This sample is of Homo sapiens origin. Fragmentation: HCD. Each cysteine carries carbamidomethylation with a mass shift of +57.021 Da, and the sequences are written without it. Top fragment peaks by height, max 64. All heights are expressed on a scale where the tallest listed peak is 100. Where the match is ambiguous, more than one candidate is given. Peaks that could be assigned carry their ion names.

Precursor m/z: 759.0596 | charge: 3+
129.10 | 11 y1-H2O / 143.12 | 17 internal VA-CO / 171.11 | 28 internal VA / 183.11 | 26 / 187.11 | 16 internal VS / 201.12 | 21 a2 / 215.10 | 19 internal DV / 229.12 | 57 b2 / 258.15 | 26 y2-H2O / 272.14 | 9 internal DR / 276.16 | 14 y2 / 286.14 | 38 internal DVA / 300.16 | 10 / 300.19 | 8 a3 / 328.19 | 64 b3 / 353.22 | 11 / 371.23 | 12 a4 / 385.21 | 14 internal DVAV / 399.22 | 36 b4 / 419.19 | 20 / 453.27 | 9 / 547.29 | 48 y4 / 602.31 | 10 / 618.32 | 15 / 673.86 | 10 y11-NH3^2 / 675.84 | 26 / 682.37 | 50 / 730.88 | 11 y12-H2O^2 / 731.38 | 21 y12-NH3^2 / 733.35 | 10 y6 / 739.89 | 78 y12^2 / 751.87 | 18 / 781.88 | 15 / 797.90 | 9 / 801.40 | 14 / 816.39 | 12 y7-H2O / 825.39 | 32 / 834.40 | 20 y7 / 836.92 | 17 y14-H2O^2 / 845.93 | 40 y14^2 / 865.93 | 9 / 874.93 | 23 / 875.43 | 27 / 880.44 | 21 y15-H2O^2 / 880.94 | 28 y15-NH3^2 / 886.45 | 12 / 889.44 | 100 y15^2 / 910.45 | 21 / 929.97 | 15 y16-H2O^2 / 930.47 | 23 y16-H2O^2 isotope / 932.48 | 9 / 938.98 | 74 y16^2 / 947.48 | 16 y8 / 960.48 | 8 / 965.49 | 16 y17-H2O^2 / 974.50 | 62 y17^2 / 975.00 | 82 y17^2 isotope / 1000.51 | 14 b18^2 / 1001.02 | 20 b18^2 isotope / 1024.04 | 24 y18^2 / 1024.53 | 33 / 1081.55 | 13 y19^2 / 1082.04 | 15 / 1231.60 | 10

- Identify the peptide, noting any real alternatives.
  LDVAVSPDDRFILTADRDEK
P(correct): 0.99

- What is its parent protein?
  tRNA (guanine-N(7)-)-methyltransferase non-catalytic subunit WDR4 (WDR4, P57081), residues 149 to 168.